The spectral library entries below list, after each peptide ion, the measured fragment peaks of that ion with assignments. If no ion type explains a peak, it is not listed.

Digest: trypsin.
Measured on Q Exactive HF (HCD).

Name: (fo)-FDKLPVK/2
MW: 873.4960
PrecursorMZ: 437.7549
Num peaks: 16
120.080 21 immonium F
129.102 100 y1-H2O
130.086 51 y1-NH3
147.112 79 y1
148.074 13 a1
246.179 15 y2
343.233 62 y3
350.225 9 y6 2+
401.179 26 b3-H2O
419.187 11 b3
456.314 25 y4
514.262 64 b4-H2O
532.274 54 b4
584.408 14 y5
629.324 16 b5
699.433 12 y6
Conf.: very likely